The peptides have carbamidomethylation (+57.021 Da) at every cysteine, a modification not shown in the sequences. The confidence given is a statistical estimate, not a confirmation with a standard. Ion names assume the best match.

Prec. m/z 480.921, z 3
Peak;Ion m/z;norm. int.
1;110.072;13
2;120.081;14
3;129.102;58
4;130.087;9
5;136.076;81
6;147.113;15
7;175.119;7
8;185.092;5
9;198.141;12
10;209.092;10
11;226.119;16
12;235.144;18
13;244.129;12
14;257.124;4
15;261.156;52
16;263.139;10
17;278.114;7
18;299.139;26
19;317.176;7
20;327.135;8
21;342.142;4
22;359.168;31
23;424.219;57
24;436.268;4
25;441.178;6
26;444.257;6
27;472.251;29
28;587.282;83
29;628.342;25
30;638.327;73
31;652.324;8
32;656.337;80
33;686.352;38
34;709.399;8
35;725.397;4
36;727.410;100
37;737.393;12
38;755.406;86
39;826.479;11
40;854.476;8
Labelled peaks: 129.102: y_1-H2O; 130.087: y_1-NH3; 136.076: immonium Y; 147.113: y_1; 185.092: int(PS); 235.144: int(VY-CO); 244.129: y_2-NH3; 261.156: y_2; 263.139: int(VY); 278.114: int(YN); 299.139: int(YY-CO); 327.135: int(YY); 342.142: b_3-NH3; 359.168: b_3; 424.219: y_3; 441.178: int(YYN); 444.257: a_4; 472.251: b_4; 587.282: y_4; 628.342: a_6; 638.327: b_6-H2O; 656.337: b_6; 686.352: y_5; 727.410: a_7; 737.393: b_7-H2O; 755.406: b_7; 826.479: a_8; 854.476: b_8
Sequence: SDRLPSVVYYNK [high, 99%]
PTMs: none; Explained intensity: 90%; Bonds covered: 8 of 11; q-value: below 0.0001; Measured neutral mass: 1439.741 Da

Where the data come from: Taxonomy: Schistosoma mansoni. The sample: material: esophageal fragment; time: adult, 45 days after mouse infection. Protease: trypsin.